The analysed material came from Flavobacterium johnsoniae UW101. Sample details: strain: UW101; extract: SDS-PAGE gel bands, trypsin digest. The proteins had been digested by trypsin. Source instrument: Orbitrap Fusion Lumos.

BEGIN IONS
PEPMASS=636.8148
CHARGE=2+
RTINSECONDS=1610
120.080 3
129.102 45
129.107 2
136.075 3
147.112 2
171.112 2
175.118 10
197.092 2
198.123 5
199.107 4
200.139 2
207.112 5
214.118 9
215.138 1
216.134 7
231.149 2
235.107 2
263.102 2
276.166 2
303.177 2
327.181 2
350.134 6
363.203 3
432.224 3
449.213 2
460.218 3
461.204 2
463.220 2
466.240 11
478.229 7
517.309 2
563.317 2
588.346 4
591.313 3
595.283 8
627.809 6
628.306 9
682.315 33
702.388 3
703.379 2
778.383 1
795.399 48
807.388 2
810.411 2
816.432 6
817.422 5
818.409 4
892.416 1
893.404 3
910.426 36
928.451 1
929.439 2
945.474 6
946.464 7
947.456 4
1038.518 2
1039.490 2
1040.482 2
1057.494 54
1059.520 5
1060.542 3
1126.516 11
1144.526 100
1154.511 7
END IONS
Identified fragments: 175.118 = y1, 303.177 = y2, 466.240 = y3, 595.283 = y4, 682.315 = y5, 795.399 = y6, 910.426 = y7, 1057.494 = y8, 1144.526 = y9, 216.134 = b2, 363.203 = b3, 478.229 = b4, 591.313 = b5, 807.388 = b7, 449.213 = y3-17, 892.416 = y7-18, 893.404 = y7-17, 1039.490 = y8-18, 1126.516 = y9-18, 198.123 = b2-18, 199.107 = b2-17, 460.218 = b4-18, 461.204 = b4-17, 563.317 = a5, 627.809 = precursor-18(2+), 628.306 = precursor-17(2+), 207.112 = SF-28 internal, 235.107 = SF internal, 263.102 = FD internal, 350.134 = SFD internal, 463.220 = SFDL internal, 120.080 = immonium F, 136.075 = immonium Y
Plausible peptides: {"KSFDLSEYQR": "almost certain"}
PTMs: none
Formula: C56H85N15O19
Precursor error: +0.3 ppm
Cleavages seen: 9 of 9
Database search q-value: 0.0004
Neutral mass: 1271.615 Da
Peptide ends: one end was not made by the enzyme